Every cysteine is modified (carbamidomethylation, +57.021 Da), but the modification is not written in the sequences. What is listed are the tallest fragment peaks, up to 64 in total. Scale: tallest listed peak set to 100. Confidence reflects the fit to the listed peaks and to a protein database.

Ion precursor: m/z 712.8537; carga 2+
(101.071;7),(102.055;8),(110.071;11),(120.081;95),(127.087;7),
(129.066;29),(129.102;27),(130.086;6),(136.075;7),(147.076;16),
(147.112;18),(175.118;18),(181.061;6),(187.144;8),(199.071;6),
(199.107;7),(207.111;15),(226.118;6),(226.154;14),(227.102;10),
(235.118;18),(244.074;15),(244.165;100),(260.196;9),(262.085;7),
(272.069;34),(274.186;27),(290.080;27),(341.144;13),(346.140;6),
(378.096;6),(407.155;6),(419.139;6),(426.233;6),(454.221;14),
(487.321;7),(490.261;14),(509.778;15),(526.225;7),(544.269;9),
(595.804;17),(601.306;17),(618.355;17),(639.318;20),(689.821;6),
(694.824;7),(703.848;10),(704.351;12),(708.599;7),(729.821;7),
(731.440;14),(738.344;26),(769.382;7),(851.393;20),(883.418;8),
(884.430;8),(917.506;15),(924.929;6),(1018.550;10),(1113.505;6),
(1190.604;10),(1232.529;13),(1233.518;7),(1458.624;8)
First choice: FSGDTGEIKSEVR (99%)
Mods: none | Elemental formula: C60H97N17O23 | Theoretical neutral mass: 1423.6943 Da | Protein: RuvB-like 2 (RUVBL2, Q9Y230) | Position in protein: 261-273 | Neutral mass: 1423.693 Da | Residues whose order the peaks leave open: G3-D4, G6-E7, S10-E11
Peak labels: y1 175.118, y2 274.186, y4 490.261, y5 618.355, y6 731.440, y8 917.506, y9 1018.550, y9++ 509.778, y11 1190.604, y11++ 595.804, y12++ 639.318, b4 407.155, a2 207.111, precursor-H2O++ 703.848, imm E 102.055, imm F 120.081, precursor-H2O++ isotope 704.351

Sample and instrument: In terms of species, the sample is from Homo sapiens. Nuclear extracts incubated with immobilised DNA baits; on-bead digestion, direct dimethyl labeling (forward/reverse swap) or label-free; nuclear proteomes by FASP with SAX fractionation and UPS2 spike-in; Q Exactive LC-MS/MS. Conditions of this sample: strain: K562; treatment: none (nuclear proteome); extract: nuclear extract, FASP digest; method: label-free, UPS2 spike-in. MS2 fragmentation method: HCD.